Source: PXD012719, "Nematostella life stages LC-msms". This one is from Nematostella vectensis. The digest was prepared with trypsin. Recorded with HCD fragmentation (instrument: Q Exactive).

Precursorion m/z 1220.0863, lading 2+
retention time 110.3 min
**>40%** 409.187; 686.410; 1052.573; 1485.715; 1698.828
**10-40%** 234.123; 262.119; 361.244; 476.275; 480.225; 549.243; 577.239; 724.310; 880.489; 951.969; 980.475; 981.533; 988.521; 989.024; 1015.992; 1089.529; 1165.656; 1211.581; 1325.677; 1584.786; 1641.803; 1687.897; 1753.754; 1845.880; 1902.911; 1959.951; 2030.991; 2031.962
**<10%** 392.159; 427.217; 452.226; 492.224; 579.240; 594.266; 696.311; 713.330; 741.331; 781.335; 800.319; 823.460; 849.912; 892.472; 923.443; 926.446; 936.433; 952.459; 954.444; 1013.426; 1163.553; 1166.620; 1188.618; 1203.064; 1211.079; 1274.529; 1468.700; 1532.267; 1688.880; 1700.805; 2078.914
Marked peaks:
234.123 a2
262.119 b2
361.244 y3
392.159 b3-NH3
409.187 b3
427.217 int. PLDT
452.226 a4
476.275 y4
480.225 b4
577.239 b6-NH3
594.266 b6
686.410 y6
724.310 b7-NH3
741.331 b7
781.335 b8-NH3
823.460 y7
849.912 y16^2+
880.489 y8
923.443 y17^2+
926.446 a10
936.433 b10-H2O
951.969 y18^2+
954.444 b10
980.475 y19^2+
981.533 y9
1015.992 y20^2+
1052.573 y10
1089.529 y21^2+
1165.656 y11
1211.079 precursor-H2O^2+
1211.581 precursor-NH3^2+
1325.677 y12
1468.700 y13-NH3
1485.715 y13
1584.786 y14
1641.803 y15
1698.828 y16
1753.754 b17
1845.880 y17
1902.911 y18
1959.951 y19
2030.991 y20
2078.914 b20
Ranking:
* NFFAGGFGGVC(+57.02)C(+57.02)IATGHPLDTIK 0.99
Modified residues: carbamidomethylation on C11 and carbamidomethylation on C12; Elemental formula: C109H163N29O31S2; Matched intensity: 82%; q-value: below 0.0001; Species: Nematostella vectensis; Measured neutral mass: 2438.158 Da